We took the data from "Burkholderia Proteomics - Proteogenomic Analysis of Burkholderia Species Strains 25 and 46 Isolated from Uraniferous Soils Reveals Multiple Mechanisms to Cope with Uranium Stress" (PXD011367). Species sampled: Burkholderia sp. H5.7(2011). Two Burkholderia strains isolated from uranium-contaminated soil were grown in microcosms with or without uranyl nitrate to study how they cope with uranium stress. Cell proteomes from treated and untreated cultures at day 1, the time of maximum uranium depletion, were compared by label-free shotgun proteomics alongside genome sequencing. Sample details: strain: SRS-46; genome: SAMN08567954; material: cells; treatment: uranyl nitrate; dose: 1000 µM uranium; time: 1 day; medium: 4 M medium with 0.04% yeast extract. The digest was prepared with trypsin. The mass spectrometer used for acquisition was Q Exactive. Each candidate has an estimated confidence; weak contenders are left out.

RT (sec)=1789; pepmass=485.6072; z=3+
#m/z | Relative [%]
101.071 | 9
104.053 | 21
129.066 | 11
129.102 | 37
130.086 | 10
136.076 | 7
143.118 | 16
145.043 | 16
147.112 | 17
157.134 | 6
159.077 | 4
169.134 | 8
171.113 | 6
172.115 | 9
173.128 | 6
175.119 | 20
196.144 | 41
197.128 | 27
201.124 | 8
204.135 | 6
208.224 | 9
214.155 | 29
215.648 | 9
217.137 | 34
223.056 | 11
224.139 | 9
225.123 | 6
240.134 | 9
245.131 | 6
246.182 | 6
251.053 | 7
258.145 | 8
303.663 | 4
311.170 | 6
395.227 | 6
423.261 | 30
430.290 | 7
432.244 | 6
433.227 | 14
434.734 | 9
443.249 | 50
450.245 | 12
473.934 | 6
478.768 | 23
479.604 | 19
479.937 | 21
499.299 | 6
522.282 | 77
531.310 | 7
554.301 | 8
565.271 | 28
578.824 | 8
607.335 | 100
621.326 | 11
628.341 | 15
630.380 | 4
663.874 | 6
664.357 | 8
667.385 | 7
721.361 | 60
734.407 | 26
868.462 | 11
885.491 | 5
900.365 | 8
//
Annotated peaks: 607.335: y12^2, 522.282: y10^2, 443.249: y8^2, 214.155: a2, 478.768: y9^2, 479.937: prec-17^3, 175.119: y1, 479.604: prec-18^3, 143.118: internal IG-28, 868.462: y8-17, 434.734: y8-17^2, 224.139: b2-18, 240.134: internal APA, 101.071: a1, 215.648: y3^2, 578.824: y11^2, 258.145: internal GLS, 201.124: internal LS, 430.290: y3, 667.385: b7, 171.113: internal IG, 395.227: b4-17, 173.128: internal LS-28, 663.874: y13^2, 225.123: b2-17, 885.491: y8, 159.077: internal SA
Best candidate: QIGLSAPATADRVR (confident, 99%)
PTMs: none
Formula: C61H107N21O20
Precursor error: -0.2 ppm
Explained intensity: 47%
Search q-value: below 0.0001